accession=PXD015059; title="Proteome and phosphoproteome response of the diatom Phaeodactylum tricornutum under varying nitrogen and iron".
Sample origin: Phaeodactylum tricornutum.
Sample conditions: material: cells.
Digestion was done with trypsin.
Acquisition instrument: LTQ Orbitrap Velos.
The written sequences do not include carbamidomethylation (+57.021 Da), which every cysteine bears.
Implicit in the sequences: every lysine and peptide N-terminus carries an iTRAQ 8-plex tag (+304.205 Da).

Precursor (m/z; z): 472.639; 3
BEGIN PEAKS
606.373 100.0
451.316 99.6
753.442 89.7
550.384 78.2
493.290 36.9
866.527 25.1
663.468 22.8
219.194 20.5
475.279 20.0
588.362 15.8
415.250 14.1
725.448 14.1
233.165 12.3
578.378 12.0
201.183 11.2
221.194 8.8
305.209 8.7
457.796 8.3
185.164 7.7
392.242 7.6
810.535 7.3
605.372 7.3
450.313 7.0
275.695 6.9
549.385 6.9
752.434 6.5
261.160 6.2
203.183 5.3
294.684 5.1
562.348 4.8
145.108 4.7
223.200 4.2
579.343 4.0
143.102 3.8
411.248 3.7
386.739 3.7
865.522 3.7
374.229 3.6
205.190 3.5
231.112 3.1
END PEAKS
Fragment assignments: y1 at 451.32, y2 at 550.38, y2 2+ at 275.70, y3 at 663.47, y4 at 810.54, b1 at 392.24, b2 at 493.29, b3 at 606.37, b4 at 753.44, b5 at 866.53, b2-H2O at 475.28, b3-H2O at 588.36, a3 at 578.38, a4 at 725.45, internal-LF-CO at 233.17, internal-LF at 261.16, tag ion at 305.21
Best candidate: STLFLVK
P(correct): 99%
Modified residues: only the fixed ones
Chemical formula: C53[13C]14H114N14[15N]2O16
Calculated monoisotopic mass: 1414.9009 Da
Explained intensity: 79%
Bonds covered: 6 of 6
Source protein: Ubiquilin (PHATRDRAFT_44323, B7FTQ2)
Protein positions: 84-90
Taxon: Phaeodactylum tricornutum
Measured neutral mass: 1414.895 Da
Order not shown by the fragments: none